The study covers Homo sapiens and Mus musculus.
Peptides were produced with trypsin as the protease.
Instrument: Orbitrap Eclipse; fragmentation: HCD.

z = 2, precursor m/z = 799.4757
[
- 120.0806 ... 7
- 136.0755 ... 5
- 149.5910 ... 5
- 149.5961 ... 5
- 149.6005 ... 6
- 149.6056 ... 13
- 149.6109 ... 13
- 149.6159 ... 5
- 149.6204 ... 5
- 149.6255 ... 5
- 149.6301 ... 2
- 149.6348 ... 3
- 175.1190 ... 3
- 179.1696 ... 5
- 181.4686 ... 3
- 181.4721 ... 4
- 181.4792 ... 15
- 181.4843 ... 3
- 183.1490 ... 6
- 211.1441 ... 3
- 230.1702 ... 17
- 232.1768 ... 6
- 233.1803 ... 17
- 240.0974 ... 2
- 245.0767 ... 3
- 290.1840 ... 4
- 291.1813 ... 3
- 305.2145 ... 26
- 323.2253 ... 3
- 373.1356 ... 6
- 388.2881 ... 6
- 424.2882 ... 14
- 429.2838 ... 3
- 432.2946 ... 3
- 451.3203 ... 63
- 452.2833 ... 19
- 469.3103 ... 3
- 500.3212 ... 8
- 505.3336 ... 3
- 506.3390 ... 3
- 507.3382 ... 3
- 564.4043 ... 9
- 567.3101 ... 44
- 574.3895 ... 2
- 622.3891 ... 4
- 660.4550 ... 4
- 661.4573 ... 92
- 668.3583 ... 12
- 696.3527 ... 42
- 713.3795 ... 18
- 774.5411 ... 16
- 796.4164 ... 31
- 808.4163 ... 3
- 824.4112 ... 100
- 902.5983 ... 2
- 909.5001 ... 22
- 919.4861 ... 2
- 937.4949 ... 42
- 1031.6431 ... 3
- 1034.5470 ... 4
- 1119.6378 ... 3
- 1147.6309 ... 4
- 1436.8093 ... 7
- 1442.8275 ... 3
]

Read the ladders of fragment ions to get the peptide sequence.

The 2+ precursor at m/z 799.4757 corresponds to a neutral mass of 1596.937 Da.

y series, read from the C-terminus, starting from water plus a proton (19.018):
y1 451.3203: +432.3025 = K(+304.21)
y2 564.4043: +113.0840 = L/I
y3 661.4573: +97.0530 = P
y4 774.5411: +113.0838 = L/I
y5 902.5983: +128.0572 = Q
y6 1031.6431: +129.0448 = E
Delta mass, final y ion to intact peptide (MH+): 566.30 = tentatively D + F, or M + M, after taking off the terminal +304.21, order unknown

b ladder (N-terminus first), start = proton (1.007):
b1 452.2833: +451.2760 = F with the terminal +304.21
b2 567.3101: +115.0268 = D
b3 696.3527: +129.0426 = E
b4 824.4112: +128.0585 = Q
b5 937.4949: +113.0837 = L/I
b6 1034.5470: +97.0521 = P
b7 1147.6309: +113.0839 = L/I
How far from the last b ion to MH+ minus water? 432.30 = K(+304.21)

The peptide matched here is (+304.21)-FDEQLPIK(+304.21); its mass is calculated as 1596.937 Da. The ladders do not distinguish L from I.

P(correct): 0.99
Peak identities:
451.3203 → y1
564.4043 → y2
661.4573 → y3
774.5411 → y4
902.5983 → y5
1031.6431 → y6
452.2833 → b1
567.3101 → b2
696.3527 → b3
824.4112 → b4
937.4949 → b5
1034.5470 → b6
1147.6309 → b7
919.4861 → b5-H2O
424.2882 → a1
668.3583 → a3
796.4164 → a4
909.5001 → a5
1119.6378 → a7
183.1490 → internal LP-CO
211.1441 → internal LP
245.0767 → internal DE
373.1356 → internal DEQ
120.0806 → immonium F
305.2145 → intact tag